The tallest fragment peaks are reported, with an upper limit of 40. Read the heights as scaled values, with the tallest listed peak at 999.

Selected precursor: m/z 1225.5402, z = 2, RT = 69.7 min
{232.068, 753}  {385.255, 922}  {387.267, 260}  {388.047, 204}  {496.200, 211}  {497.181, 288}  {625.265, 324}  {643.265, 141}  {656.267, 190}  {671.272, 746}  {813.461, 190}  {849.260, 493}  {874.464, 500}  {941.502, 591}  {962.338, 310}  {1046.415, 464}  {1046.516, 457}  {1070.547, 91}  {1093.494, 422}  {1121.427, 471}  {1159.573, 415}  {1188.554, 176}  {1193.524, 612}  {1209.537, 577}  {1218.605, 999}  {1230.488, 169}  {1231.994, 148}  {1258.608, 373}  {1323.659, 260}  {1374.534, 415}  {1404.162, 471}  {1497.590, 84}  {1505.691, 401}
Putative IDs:
1. TYTM[+15.9949]GTGFDMATSEEEQGIIPR (medium)
2. TYTMGTGFDM[+15.9949]ATSEEEQGIIPR (very low)
The doubt is over which residue is modified.
Source protein: Kinesin-like protein KIF21B (KIF21B, O75037)
Location: 94-115
Fragment ions for the leading candidate: 385.26 y3; 941.50 y8; 1070.55 y9; 1258.61 y11; 1093.49 y20^2; 671.27 b6; 1121.43 b10

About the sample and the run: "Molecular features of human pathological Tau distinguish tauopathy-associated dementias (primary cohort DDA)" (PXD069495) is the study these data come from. The sample was sourced from Homo sapiens. Sample conditions: material: cerebral cortex; clinical group: chronic traumatic encephalopathy; extract: sarkosyl-insoluble fraction. Protease: trypsin. What were the spectra measured on? timsTOF Pro.